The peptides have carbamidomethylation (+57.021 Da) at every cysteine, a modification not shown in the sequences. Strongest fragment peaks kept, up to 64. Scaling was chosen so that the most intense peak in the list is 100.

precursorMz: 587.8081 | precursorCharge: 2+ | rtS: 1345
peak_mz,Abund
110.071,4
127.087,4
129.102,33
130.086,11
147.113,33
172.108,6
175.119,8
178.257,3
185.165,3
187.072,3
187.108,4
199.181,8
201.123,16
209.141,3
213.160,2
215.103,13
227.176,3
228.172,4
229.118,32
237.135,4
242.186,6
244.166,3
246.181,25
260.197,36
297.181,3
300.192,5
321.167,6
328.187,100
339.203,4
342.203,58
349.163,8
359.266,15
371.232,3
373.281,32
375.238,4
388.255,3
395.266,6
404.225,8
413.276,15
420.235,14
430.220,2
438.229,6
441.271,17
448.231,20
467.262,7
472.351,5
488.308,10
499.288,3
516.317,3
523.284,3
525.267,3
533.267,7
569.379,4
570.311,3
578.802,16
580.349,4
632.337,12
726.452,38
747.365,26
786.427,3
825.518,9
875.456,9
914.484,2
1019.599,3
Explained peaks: 175.119 = y1 +R | 404.225 = y4 +GAT | 533.267 = y5 +E | 632.337 = y6 +V | 747.365 = y7 +D | 875.456 = y8 +K | 438.229 = y8^2 | 523.284 = y10^2 +GL | 187.072 = b2 +EG | 525.267 = b5-18 | 578.802 = precursor-18^2
Assignment: EGLKDVEGATR 0.90
Modifications: none
Calculated monoisotopic mass: 1173.5990 Da
Precursor error: +2.3 ppm
Intensity explained: 13%
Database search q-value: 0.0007
Precursor neutral mass: 1173.602 Da
Order not shown by the fragments: G8-T10

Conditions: This one is from Moorella thermoacetica ATCC 39073. Sample details: strain: ATCC 39073. Digestion protease: trypsin. MS2 spectra: HCD, acquired on Orbitrap Fusion Lumos.